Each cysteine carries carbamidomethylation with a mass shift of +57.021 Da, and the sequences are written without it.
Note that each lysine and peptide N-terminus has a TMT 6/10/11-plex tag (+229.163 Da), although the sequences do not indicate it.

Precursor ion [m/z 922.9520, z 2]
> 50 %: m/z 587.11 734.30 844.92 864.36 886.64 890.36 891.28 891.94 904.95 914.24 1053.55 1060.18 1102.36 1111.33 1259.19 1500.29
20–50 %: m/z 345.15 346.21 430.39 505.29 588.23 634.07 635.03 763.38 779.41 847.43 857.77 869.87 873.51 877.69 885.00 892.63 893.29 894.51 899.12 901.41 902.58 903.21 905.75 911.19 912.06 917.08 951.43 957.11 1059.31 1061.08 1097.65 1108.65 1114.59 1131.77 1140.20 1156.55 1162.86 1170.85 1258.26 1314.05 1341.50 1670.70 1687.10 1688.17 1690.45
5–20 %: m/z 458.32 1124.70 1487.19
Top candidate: DLEFCSTEEEK
Estimated probability: 99%
Mods: only the fixed ones
Monoisotopic mass: 1843.8915 Da
Precursor error: -1.1 ppm
Intensity explained: 28%
Bond coverage: 9 of 10
Precursor neutral mass: 1843.889 Da
Marked peaks: [(345.15, "b1"), (458.32, "b2"), (505.29, "y2"), (587.11, "b3"), (588.23, "b3 M+1"), (634.07, "y3"), (734.30, "b4"), (763.38, "y4"), (847.43, "y5-NH3"), (864.36, "y5"), (914.24, "precursor-H2O 2+"), (951.43, "y6"), (1111.33, "y7"), (1258.26, "y8"), (1500.29, "y10")]

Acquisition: Species listed for the study: Homo sapiens and Mus musculus. Urea lysis, reduction/alkylation, methanol-chloroform precipitation, LysC/trypsin digestion, TMT10-plex labelling, basic-pH reversed-phase fractionation (12 fractions), nanoLC C18 with SPS-MS3 on an Orbitrap Fusion. Sample conditions: material: hippocampus; tmt channels: Ubqln2 knockout and wild type littermates mixed; method: TMT10-plex SPS-MS3, Orbitrap Fusion; fraction: 6. The protease here was trypsin. Peptide fragmentation: CID. MS2 resolution: low (0.5 m/z tolerance).